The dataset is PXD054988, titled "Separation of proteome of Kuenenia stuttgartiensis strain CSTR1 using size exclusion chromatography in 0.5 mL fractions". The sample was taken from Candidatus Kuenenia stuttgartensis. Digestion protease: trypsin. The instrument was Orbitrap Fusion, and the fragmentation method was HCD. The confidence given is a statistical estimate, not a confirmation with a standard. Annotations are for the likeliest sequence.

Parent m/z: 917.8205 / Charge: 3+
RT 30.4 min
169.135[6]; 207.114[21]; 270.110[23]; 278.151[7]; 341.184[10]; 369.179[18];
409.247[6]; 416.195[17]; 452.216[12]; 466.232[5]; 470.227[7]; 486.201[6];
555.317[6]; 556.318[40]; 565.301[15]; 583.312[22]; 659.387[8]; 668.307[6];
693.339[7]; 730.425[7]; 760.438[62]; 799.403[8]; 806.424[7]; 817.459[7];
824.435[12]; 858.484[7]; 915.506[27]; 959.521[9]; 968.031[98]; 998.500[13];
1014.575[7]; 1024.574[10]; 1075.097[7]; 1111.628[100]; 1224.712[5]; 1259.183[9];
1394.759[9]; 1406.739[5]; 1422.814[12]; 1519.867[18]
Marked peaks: 659.39 is y6, 730.43 is y7 +A, 858.48 is y9 +GA, 915.51 is y10 +G, 1014.58 is y11 +V, 1111.63 is y12 +P, 556.32 is y12^2, 1224.71 is y13 +I, 1422.81 is y15 +PT, 1519.87 is y16 +P, 760.44 is y16^2, 817.46 is y17^2 +N, 968.03 is y20^2 +PGF, 1024.57 is y21^2 +L, 1075.10 is y22^2 +T, 1259.18 is y26^2, 959.52 is y20-17^2, 486.20 is b5-18, 799.40 is b8-18, 207.11 is a2, 270.11 is int PGD, 369.18 is int PGDV, 409.25 is int PPTI, 416.20 is int PGFN, 470.23 is int PGDVT, 583.31 is int PGDVTL
ID: SFPGDVTLPGFNPPTIPVGGAATGTRPK
Est. probability: 99%
Modified residues: none
Molecular formula: C125H195N33O37
Theoretical neutral mass: 2750.4392 Da
Mass error: +0.2 ppm
Peptide ends: one end was not made by the enzyme